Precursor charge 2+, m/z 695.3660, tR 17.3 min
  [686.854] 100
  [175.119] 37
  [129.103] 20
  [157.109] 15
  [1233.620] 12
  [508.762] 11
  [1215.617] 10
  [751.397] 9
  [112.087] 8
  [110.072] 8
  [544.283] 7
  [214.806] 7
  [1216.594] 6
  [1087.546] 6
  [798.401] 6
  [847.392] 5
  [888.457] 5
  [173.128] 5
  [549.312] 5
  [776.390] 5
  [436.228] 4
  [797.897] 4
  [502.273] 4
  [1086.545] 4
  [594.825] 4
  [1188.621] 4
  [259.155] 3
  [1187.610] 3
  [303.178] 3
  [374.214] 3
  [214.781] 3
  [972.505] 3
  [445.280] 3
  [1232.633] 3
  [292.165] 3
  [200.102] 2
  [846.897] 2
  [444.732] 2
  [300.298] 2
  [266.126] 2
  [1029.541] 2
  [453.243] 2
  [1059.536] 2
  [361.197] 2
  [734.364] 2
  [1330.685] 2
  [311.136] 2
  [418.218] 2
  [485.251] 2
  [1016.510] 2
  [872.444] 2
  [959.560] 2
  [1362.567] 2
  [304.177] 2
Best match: RFGGPVHHQAQR, probability 0.99
Modified residues: none
Molecular formula: C60H92N24O15
Calculated monoisotopic mass: 1388.7174 Da
Precursor mass error: +0.0 ppm
Intensity explained: 76%
Backbone bonds with an ion: 10 of 11
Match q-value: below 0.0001
Source protein: ELAV-like protein 1 (Elavl1, P70372)
Location: 206-217
Measured neutral mass: 1388.717 Da
Residues the ladder does not order: P5-V6
Fragment annotation: immonium H 110.072; immonium R-17 112.087; y1-18 157.109; y1 175.119; int QA 200.102; int HQ 266.126; y2 303.178; b2 304.177; b3 361.197; y3 374.214; b4 418.218; b8(2+) 444.732; y4-17 485.251; y4 502.273; b9(2+) 508.762; b10(2+) 544.283; p-17(2+) 686.854; b7-17 734.364; b7 751.397; y6 776.390; b8 888.457; y8 972.505; b9 1016.510; y9 1029.541; y10 1086.545; b10 1087.546; a11 1187.610; a11+i 1188.621; b11 1215.617; y11-17 1216.594; y11 1233.620

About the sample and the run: The specimen is from Mus musculus. Experimental condition: material: nuclear extract; extract: GFP-trap immunoprecipitate. Protein digestion was performed with trypsin. Tandem mass spectra were obtained on Q Exactive HF-X by means of HCD fragmentation.